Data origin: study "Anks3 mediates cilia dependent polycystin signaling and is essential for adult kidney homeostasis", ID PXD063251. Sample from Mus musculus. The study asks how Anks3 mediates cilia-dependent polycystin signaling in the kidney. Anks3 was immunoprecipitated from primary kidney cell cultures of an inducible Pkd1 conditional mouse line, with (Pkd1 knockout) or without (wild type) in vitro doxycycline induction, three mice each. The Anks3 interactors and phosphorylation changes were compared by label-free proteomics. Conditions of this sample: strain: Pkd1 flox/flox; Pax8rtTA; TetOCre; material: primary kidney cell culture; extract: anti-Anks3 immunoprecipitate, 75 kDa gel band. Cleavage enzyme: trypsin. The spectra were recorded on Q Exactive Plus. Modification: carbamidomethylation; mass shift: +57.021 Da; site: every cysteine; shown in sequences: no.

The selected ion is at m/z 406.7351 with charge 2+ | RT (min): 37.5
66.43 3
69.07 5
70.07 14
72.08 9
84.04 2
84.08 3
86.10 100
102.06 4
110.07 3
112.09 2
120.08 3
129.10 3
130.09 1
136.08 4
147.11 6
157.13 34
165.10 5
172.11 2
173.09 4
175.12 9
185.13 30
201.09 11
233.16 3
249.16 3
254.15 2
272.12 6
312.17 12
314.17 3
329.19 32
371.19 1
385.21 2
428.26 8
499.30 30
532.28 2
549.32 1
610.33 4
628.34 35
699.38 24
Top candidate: IAEAVPGR
Reliability: 99%
Molecular formula: C35H61N11O11
Monoisotopic mass: 811.4552 Da
Precursor mass error: +0.5 ppm
Share of listed intensity explained: 89%
Bonds covered: 6 of 7
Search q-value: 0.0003
Organism: Mus musculus
Precursor neutral mass: 811.456 Da
Order not fixed by the main ion series: P6-G7
Peak annotations: [(70.07, "immonium P"), (72.08, "immonium V"), (84.04, "immonium E-18"), (86.10, "immonium L/I"), (102.06, "immonium E"), (112.09, "immonium R-17"), (157.13, "a2"), (173.09, "internal AE-28"), (175.12, "y1"), (185.13, "b2"), (201.09, "internal AE"), (254.15, "internal VPG"), (272.12, "internal AEA"), (312.17, "y3-17"), (314.17, "b3"), (329.19, "y3"), (371.19, "internal AEAV"), (385.21, "b4"), (428.26, "y4"), (499.30, "y5"), (610.33, "y6-18"), (628.34, "y6"), (699.38, "y7")]